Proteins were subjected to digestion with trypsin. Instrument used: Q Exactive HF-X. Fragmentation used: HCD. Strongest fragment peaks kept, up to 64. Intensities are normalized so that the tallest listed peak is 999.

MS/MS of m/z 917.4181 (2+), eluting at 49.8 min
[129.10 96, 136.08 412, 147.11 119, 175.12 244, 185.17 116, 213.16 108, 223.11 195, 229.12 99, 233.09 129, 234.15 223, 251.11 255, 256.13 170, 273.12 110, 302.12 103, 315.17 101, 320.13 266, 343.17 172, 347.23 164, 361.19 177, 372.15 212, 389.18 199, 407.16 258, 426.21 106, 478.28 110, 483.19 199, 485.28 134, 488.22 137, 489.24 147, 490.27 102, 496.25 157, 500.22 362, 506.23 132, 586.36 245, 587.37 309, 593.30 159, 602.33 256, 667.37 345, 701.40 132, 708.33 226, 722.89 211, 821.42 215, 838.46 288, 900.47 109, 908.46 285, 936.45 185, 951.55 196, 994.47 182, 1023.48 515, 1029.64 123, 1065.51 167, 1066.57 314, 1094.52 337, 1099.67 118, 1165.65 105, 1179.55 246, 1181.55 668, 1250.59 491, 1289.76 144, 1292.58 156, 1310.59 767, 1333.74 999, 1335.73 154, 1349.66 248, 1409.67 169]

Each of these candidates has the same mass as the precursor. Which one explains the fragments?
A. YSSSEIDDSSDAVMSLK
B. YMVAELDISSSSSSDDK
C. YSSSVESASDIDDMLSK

C: YSSSVESASDIDDMLSK. The counts of b and y ions that match are 5 for A, 1 for B and 14 for C.

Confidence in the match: 0.99
Explained peaks: 1310.59: y12, 1181.55: y11, 1023.48: y9, 136.08: immonium Y, 1094.52: y10, 320.13: b3-H2O, 407.16: b4-H2O, 251.11: b2, 708.33: y6, 234.15: y2, 821.42: y7, 223.11: a2, 936.45: y8, 1409.67: y13, 347.23: y3, 593.30: y5, 1292.58: y12-H2O, 506.23: b5-H2O, 233.09: b2-H2O, 147.11: y1, 478.28: y4, 129.10: y1-H2O